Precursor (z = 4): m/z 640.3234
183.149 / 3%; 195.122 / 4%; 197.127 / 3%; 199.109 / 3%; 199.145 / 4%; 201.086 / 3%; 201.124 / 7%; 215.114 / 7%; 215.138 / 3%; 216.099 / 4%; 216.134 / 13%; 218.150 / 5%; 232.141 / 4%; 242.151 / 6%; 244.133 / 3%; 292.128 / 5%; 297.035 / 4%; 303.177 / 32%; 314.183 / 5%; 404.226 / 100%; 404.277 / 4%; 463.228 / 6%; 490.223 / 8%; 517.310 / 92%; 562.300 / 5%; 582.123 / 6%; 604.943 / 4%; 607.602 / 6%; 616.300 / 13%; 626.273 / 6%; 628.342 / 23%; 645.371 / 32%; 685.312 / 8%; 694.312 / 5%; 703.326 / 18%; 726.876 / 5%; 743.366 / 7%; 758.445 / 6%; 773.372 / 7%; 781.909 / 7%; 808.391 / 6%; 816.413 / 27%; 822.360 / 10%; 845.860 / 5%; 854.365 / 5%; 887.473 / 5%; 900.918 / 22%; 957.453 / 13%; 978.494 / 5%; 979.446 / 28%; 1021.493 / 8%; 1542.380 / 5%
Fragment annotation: 232.141 (y2) | 303.177 (y3) | 404.226 (y4) | 517.310 (y5) | 645.371 (y6) | 758.445 (y7) | 216.134 (b2) | 244.133 (b5++) | 616.300 (b6) | 703.326 (b7) | 816.413 (b8) | 743.366 (b13++) | 900.918 (b15++) | 957.453 (b16++) | 1021.493 (b17++) | 215.114 (y2-NH3) | 628.342 (y6-NH3) | 314.183 (y6-H2O++) | 199.109 (b2-NH3) | 685.312 (b7-H2O) | 197.127 (int IT-H2O) | 201.086 (int AE) | 201.124 (int SL) | 215.138 (int IT) | 216.099 (int QS) | 242.151 (int LQ) | 292.128 (int YQ)
Candidate peptides:
* SKAEAESLYQSKYEE[+57.0215]LQITAGR (40%)
* SKAEAESLYQSKYE[+57.0215]ELQITAGR (35%)
* something else (25%)

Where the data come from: Sample: Homo sapiens. Experimental condition: strain: THP-1; material: nuclear lysate; treatment: IgG control immunoprecipitation. Digestion protease: trypsin. Measured on Q Exactive (HCD).